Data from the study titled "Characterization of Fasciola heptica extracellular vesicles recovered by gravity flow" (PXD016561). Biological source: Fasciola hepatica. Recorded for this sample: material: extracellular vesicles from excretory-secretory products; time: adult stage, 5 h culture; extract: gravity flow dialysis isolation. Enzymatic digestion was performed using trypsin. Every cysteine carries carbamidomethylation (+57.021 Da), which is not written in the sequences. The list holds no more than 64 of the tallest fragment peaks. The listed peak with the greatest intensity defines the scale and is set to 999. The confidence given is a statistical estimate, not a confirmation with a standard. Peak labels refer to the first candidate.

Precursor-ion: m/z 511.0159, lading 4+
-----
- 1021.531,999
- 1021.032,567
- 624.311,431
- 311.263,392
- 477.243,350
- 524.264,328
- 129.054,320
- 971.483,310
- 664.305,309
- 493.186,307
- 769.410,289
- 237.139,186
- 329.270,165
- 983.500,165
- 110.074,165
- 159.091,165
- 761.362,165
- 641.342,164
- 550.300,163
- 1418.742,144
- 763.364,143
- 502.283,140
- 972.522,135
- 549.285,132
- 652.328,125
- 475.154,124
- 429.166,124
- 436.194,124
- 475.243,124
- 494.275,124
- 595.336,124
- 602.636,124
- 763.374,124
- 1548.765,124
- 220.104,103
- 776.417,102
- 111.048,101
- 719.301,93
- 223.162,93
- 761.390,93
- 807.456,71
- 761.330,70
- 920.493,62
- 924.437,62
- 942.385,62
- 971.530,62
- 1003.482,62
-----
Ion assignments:
parent++ iso1: 1021.531
parent++: 1021.032
y5: 624.311
y4: 477.243
y16++: 971.483
b2: 237.139
H immonium: 110.074
W immonium: 159.091
y6: 761.362
b6: 641.342
y9++: 550.300
b5: 494.275
b8-H2O: 924.437
Match: VHIGSFWDKPLHFTSNR
Confidence: very high, 99%
Molecular formula: C95H137N27O24 | Calculated monoisotopic mass: 2040.0330 Da | Mass error: +0.7 ppm | Intensity explained: 43% | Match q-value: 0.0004 | Neutral mass: 2040.034 Da